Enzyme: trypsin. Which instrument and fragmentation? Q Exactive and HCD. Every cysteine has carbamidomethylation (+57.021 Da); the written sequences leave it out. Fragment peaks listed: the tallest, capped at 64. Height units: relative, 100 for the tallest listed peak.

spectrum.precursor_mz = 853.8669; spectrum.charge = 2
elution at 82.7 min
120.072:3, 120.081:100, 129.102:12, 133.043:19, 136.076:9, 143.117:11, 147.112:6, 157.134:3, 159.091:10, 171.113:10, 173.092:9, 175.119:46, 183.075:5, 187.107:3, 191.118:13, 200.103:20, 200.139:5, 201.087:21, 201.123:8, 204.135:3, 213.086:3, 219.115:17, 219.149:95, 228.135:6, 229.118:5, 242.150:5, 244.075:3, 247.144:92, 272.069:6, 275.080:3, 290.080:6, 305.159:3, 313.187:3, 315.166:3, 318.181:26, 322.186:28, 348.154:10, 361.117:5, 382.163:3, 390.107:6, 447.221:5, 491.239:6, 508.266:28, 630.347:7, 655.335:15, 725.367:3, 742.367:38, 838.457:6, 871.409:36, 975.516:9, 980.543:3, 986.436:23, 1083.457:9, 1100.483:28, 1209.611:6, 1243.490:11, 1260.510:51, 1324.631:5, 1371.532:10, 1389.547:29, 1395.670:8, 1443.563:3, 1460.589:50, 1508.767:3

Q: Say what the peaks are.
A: y1+ (175.119); y2+ (322.186); y3+ (508.266); y4+ (655.335); y5+ (742.367); y6+ (871.409); y7+ (986.436); y8+ (1100.483); y9+ (1260.510); y10+ (1389.547); y11+ (1460.589); b2+ (247.144); b3+ (318.181); b4+ (447.221); y2-NH3+ (305.159); y3-NH3+ (491.239); y8-NH3+ (1083.457); y9-NH3+ (1243.490); y10-H2O+ (1371.532); y11-NH3+ (1443.563); a2+ (219.149); int AE-CO (173.092); int AE-H2O (183.075); int AE (201.087); int EC-H2O (272.069); int CN (275.080); int EC (290.080); int FAE (348.154); int AEC (361.117); int CND (390.107); imm F (120.081); imm C(cam) (133.043); imm W (159.091)

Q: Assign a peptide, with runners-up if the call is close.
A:
* VFAECNDESFWFR (secure, 99%)

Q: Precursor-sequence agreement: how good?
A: Calculated m/z: 853.8670; error: -0.1 ppm.